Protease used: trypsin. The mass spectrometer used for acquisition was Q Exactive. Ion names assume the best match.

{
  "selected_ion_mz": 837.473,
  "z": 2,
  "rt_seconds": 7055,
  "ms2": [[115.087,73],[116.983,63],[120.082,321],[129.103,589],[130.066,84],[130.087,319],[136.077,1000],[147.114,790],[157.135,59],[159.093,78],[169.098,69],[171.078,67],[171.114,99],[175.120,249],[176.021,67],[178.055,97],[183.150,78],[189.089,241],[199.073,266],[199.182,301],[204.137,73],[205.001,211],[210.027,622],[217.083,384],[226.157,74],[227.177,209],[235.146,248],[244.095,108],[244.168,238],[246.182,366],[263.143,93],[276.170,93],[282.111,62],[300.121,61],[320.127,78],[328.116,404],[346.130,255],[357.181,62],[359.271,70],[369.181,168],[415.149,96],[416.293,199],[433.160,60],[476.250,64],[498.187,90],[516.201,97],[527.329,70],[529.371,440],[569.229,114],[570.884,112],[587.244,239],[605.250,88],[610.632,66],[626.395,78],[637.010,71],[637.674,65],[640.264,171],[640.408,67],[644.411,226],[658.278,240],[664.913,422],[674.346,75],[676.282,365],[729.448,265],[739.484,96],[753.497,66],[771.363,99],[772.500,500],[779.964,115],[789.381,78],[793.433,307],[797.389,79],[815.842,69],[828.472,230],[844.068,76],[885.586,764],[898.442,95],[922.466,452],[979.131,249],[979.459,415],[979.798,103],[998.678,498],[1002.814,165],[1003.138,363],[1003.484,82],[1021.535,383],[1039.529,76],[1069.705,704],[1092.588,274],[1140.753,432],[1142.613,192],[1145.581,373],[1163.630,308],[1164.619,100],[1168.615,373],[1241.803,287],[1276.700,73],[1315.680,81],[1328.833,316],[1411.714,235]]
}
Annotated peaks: y1 at 147.114, y2 at 246.182, y3 at 359.271, y4 at 416.293, y5 at 529.371, y6 at 644.411, y7 at 772.500, y8 at 885.586, y9 at 998.678, y10 at 1069.705, y11 at 1140.753, y11++ at 570.884, y12 at 1241.803, y13 at 1328.833, y13++ at 664.913, y14++ at 729.448, y15++ at 779.964, b2 at 217.083, b3 at 346.130, b4 at 433.160, b6 at 605.250, b7 at 676.282, b8 at 789.381, b11 at 1145.581, b13 at 1315.680, y1-H2O at 129.103, y1-NH3 at 130.087, y6-H2O at 626.395, b2-H2O at 199.073, b3-H2O at 328.116, b4-H2O at 415.149, b5-H2O at 516.201, b6-H2O at 587.244, b7-H2O at 658.278, b8-H2O at 771.363, b14-NH3 at 1411.714, a2 at 189.089, prec-H2O++ at 828.472, internal IG at 171.114, internal IL-CO at 199.182, internal IL at 227.177
Peptide: DTESTAAILKDIGLVK - 0.99
Mods: none
Bond coverage: 15 of 15
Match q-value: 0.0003
Precursor neutral mass: 1672.931 Da
Residues the ladder does not order: none
Another precursor seems to contribute: VYDQFVEGFIAETR, 2+, precursor 837.41. Ions: y1 at 175.120, b2 at 263.143, y2 at 276.170, y4 at 476.250, y7 at 793.433, y8 at 922.466, y9 at 1021.535, y10 at 1168.615